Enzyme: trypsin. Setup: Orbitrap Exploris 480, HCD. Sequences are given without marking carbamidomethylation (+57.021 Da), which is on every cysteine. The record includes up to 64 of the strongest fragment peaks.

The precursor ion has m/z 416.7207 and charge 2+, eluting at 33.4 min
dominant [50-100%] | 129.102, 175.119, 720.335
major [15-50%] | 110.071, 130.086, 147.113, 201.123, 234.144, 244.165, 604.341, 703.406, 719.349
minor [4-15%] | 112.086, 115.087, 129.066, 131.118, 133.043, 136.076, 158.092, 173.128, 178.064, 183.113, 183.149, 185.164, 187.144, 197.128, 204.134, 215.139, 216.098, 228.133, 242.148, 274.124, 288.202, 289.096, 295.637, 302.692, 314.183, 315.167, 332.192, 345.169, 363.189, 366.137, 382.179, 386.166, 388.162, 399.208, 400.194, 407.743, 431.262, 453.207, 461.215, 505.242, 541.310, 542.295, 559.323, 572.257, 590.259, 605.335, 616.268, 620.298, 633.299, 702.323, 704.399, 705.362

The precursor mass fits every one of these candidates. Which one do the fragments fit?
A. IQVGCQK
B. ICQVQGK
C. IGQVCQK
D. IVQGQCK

B
b and y ions with a match: 3 for A, 7 for B, 2 for C and 2 for D.

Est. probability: 99%
Marked peaks: 129.102 y1-H2O+, 130.086 y1-NH3+, 133.043 imm. C(cam), 147.113 y1+, 204.134 y2+, 274.124 b2+, 314.183 y3-H2O+, 315.167 y3-NH3+, 332.192 y3+, 431.262 y4+, 542.295 y5-NH3+, 559.323 y5+, 702.323 y6-NH3+, 719.349 y6+